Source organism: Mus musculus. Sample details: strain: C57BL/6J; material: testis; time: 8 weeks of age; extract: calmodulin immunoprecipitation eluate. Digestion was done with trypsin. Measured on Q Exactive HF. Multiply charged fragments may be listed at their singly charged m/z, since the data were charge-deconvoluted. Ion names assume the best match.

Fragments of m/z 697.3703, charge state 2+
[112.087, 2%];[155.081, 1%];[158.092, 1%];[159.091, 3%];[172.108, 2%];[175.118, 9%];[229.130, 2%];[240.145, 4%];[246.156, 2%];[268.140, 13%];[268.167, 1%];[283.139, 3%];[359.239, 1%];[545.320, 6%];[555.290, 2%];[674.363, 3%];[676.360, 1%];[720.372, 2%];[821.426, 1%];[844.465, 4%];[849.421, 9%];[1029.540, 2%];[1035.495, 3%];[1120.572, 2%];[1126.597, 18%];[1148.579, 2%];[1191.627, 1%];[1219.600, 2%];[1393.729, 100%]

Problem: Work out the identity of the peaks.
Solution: y1+ +R (175.12); y2+ +A (246.16); y3+ +I (359.24); y4+ +W (545.32); y5+ +E (674.36); y7+ +GL (844.47); y9+ +GQ (1029.54); y10+ +P (1126.60); b2+ +[Gln->pyro-Glu]-QR (268.14); b7+ (720.37); b8+ +E (849.42); b9+ +W (1035.50); b10+ +I (1148.58); b11+ +A (1219.60); y1-NH3+ (158.09); y2-NH3+ (229.13); y10-NH3++ (555.29); a2+ (240.15); a8+ (821.43); a11+ (1191.63); precursor+ (1393.73); internal PG (155.08); internal PGQ (283.14); R-NH3 immonium (112.09); W immonium (159.09)

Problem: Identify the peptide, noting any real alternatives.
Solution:
  [Gln->pyro-Glu]-QRPGQGLEWIAR: secure

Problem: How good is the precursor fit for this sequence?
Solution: Referenced to the computed m/z of 697.3704, the error is -0.1 ppm.

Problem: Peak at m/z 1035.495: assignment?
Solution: Assignment for m/z 1035.495: b9+, i.e. the first 9 residues (QRPGQGLEW), charge 1+.

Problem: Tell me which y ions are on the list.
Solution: y1, y2, y3, y4, y5, y7, y9 and y10.

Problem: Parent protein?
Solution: Immunoglobulin heavy variable 1-76 (Ighv1-76, A0A0G2JFE9), residues 58 to 69; the same sequence is also encoded elsewhere (other genes: 1).